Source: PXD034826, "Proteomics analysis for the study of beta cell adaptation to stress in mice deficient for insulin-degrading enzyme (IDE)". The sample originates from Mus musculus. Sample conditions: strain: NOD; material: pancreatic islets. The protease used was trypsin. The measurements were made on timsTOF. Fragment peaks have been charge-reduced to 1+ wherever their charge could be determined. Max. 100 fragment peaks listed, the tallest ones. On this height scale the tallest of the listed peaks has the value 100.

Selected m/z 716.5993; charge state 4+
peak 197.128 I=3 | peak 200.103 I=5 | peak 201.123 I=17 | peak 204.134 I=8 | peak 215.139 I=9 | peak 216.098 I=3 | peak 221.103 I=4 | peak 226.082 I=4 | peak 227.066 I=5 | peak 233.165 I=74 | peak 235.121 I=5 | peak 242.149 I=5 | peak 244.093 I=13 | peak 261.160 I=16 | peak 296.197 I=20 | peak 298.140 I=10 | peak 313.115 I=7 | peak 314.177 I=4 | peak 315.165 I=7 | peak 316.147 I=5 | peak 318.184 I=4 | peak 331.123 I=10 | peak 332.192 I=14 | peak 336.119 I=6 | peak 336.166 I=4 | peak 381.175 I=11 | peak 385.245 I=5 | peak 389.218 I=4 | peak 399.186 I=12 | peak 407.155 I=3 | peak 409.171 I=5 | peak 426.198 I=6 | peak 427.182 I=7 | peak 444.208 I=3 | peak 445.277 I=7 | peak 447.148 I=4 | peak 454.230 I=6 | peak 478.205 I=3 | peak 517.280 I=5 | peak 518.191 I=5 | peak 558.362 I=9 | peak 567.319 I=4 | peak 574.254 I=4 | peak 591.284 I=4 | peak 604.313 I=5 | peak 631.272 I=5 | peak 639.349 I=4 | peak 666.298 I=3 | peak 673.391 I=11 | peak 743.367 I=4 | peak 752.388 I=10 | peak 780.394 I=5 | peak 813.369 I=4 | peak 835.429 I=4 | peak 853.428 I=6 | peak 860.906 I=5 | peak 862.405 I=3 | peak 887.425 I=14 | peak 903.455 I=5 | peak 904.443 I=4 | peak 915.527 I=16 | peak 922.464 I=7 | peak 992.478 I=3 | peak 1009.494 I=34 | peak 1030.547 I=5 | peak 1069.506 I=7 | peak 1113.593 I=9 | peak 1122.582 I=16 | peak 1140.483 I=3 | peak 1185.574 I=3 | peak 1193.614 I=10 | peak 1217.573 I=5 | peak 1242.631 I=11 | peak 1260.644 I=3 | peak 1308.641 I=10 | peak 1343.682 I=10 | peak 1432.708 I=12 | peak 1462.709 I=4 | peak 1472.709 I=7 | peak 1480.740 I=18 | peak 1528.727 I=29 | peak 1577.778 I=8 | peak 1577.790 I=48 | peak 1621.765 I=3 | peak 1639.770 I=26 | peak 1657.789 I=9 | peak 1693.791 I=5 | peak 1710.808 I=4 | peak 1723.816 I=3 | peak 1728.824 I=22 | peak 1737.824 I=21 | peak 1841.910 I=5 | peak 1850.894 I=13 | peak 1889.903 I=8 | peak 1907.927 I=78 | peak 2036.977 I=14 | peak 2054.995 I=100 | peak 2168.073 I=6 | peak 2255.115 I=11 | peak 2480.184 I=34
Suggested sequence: none found
Neutral mass: 2862.368 Da